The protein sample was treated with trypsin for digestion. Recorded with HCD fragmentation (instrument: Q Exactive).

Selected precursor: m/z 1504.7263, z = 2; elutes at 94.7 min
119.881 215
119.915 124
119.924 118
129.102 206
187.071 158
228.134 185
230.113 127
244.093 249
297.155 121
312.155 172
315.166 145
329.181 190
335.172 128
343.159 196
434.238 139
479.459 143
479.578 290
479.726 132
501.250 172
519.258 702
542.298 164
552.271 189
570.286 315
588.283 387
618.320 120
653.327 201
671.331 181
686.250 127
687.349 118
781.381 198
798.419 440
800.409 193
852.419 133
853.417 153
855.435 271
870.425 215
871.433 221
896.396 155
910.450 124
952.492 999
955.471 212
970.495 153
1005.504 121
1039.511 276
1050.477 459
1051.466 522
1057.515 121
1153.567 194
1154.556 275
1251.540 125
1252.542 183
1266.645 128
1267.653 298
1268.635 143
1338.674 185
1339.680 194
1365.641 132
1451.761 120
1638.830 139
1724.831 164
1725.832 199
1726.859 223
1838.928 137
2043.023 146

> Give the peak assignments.
y3 +GMK	335.17
y5 +PS	519.26
y6 +S(ph)	686.25
y8 +PL	896.40
y10 +PG	1050.48
y12 +NS	1251.54
b2 +DA	187.07
b3 +G	244.09
b4 +V	343.16
b7 +GGL	570.29
b8 +T	671.33
b10 +QA	870.43
y1-H2O	129.10
y5-H2O	501.25
y6-H3PO4	588.28
y8-H3PO4	798.42
y9-H3PO4	855.44
y10-H3PO4	952.49
y11-H3PO4	1039.51
y12-H3PO4	1153.57
y13-H3PO4	1266.65
b7-H2O	552.27
b8-H2O	653.33
b9-H2O	781.38
b10-H2O	852.42
b10-NH3	853.42
a4	315.17
internal-LN	228.13
internal-TQ	230.11
internal-GGLT	329.18
b10 iso1	871.43
y12 iso1	1252.54

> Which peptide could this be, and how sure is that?
DAGVGGLTQAGFLSGELALNSPGPLS(ph)PSGMK
How sure: 0.98